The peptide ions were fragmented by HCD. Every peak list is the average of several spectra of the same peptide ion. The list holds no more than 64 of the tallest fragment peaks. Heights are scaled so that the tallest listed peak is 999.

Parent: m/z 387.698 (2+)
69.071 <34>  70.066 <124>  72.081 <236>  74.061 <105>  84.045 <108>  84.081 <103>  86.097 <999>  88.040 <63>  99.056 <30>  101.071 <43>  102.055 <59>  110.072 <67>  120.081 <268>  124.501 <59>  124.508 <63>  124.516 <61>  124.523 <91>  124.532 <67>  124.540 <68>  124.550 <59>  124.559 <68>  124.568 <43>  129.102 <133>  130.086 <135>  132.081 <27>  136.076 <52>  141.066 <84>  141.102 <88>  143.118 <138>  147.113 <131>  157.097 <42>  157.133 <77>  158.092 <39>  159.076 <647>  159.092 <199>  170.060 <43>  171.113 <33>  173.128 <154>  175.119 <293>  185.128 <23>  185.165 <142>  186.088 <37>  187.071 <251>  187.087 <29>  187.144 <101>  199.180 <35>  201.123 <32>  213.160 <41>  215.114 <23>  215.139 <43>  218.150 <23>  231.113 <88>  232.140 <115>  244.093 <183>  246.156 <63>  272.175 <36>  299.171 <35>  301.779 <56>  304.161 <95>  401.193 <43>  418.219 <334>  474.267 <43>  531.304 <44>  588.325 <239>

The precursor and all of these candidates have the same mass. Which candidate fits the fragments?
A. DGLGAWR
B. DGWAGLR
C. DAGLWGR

C, that is, DAGLWGR. Matches among the b and y ions: 1 for A, 1 for B and 7 for C.

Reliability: 99%
What each peak is: imm. L/I (86.10); a1 (88.04); GL-CO internal (143.12); y1-NH3 (158.09); a2 (159.08); imm. W (159.09); GL internal (171.11); y1 (175.12); b2 (187.07); y2-NH3 (215.11); y2 (232.14); b3 (244.09); y3-NH3 (401.19); y3 (418.22); y4 (531.30); y5 (588.33)